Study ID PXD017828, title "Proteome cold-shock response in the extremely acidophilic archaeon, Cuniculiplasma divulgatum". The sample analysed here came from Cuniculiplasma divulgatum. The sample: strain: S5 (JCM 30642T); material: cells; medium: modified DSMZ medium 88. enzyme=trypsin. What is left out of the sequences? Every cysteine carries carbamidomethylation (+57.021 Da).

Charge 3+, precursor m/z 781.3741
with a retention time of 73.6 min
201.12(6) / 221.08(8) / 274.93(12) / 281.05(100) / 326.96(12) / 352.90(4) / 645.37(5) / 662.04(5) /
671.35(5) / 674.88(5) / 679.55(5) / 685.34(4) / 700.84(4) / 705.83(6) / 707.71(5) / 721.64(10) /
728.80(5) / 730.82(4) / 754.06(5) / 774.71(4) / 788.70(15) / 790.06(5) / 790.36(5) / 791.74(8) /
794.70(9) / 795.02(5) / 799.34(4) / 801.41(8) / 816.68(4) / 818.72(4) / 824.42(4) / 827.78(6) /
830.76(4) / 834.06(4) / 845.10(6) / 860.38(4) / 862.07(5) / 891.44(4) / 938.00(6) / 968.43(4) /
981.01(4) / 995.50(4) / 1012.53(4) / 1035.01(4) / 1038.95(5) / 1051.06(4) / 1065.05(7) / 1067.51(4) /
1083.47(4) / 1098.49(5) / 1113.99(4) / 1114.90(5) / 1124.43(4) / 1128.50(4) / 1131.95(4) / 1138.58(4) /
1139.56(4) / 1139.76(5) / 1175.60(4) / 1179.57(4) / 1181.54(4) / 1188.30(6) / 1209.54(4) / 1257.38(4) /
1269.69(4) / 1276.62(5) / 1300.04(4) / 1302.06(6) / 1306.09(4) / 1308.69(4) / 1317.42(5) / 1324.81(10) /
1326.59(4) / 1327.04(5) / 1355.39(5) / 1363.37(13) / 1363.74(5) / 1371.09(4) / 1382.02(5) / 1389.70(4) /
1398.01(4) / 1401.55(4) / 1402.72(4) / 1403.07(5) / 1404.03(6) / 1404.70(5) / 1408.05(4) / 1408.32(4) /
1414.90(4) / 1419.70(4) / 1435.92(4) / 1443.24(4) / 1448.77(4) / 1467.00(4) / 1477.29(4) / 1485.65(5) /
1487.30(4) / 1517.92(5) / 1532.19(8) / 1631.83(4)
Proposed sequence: LGFDLVGFGCTTCIGNSGPLEK
Estimated confidence: tentative, 60%
Peaks accounted for:
645.37  b6
801.41  y8
1276.62  y12